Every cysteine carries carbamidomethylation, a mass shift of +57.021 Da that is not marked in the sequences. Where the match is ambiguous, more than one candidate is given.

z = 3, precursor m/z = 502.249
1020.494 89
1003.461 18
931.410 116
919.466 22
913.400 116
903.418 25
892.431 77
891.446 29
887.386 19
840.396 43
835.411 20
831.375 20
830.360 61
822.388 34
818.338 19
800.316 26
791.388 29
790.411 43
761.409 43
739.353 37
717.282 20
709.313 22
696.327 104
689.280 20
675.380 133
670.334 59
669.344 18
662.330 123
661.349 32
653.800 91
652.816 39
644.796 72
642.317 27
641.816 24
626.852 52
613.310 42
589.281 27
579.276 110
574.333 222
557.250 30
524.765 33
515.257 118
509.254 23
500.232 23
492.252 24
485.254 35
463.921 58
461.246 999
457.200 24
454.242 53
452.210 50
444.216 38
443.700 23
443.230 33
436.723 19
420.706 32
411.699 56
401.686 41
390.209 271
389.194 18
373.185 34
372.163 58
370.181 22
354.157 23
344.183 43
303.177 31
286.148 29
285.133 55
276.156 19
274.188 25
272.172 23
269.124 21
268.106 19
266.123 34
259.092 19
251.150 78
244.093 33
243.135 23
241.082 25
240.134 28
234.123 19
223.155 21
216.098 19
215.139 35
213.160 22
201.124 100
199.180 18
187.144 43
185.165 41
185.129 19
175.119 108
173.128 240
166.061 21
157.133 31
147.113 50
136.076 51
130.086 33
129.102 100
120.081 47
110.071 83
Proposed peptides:
1. LSFHQGCTIASQR	0.99
Formula: C63H101N21O20S | Theoretical neutral mass: 1503.7252 Da | Observed mass: 1503.725 Da
Interpreted peaks: [(175.119, "y1 +R"), (303.177, "y2 +Q"), (390.209, "y3 +S"), (461.246, "y4 +A"), (574.333, "y5 +I"), (675.380, "y6 +T"), (835.411, "y7 +C"), (892.431, "y8 +G"), (1020.494, "y9 +Q"), (579.276, "y10++ +H"), (652.816, "y11++ +F"), (696.327, "y12++ +S"), (201.124, "b2 +LS"), (485.254, "b4 +FH"), (613.310, "b5 +Q"), (670.334, "b6 +G"), (830.360, "b7 +C"), (931.410, "b8 +T"), (286.148, "y2-NH3"), (373.185, "y3-NH3"), (444.216, "y4-NH3"), (1003.461, "y9-NH3"), (234.123, "b4-H2O++"), (913.400, "b8-H2O"), (457.200, "b8-H2O++"), (173.128, "a2"), (903.418, "a8"), (157.133, "internal IA-CO"), (185.129, "internal IA"), (187.144, "internal TI-CO"), (215.139, "internal TI"), (216.098, "internal SQ"), (266.123, "internal HQ"), (285.133, "internal FH"), (110.071, "Imm-H"), (120.081, "Imm-F")]

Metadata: Conditions of this sample: run type: standard. Acquired with HCD fragmentation. Source: synthetic peptides.